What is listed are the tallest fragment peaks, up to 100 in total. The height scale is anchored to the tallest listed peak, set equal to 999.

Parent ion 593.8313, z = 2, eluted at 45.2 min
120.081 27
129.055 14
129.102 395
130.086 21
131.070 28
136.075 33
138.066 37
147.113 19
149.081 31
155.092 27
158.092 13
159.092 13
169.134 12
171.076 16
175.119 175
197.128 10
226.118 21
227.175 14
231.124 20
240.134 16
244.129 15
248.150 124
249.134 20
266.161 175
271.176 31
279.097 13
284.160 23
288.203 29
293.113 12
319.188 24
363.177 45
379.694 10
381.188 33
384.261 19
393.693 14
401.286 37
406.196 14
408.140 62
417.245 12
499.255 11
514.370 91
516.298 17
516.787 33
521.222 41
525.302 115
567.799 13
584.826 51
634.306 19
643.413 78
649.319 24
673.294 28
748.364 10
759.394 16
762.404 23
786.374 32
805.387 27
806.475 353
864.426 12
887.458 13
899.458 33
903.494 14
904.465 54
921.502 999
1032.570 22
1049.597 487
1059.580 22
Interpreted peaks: imm Y = 136.075, y1-NH3 = 158.092, y1 = 175.119, internal II = 227.175, internal KD = 244.129, b2-H2O = 248.150, b2-NH3 = 249.134, b2 = 266.161, y2-NH3 = 271.176, internal DY = 279.097, y2 = 288.203, internal YE = 293.113, b3-H2O = 363.177, b3 = 381.188, y3-NH3 = 384.261, b6^2 = 393.693, y3 = 401.286, internal YEI = 406.196, internal DYE = 408.140, y4 = 514.370, y8-H2O^2 = 516.298, y8-NH3^2 = 516.787, internal DYEI = 521.222, y8^2 = 525.302, prec-H2O^2 = 584.826, y5 = 643.413, b5 = 673.294, b6 = 786.374, y6 = 806.475, b7 = 899.458, y7-H2O = 903.494, y7 = 921.502, y8-NH3 = 1032.570, y8 = 1049.597
Leading candidate: HKDYEIIIR (prob. 0.99)
Mods: none | Formula: C54H87N15O15 | Explained intensity: 76% | Bond coverage: 8 of 8 | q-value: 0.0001 | Taxon: Marchantia polymorpha | Neutral mass: 1185.648 Da

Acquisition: The sample was taken from Marchantia polymorpha. The peptides result from digestion with trypsin. Instrument and fragmentation method: Orbitrap Exploris 480, HCD.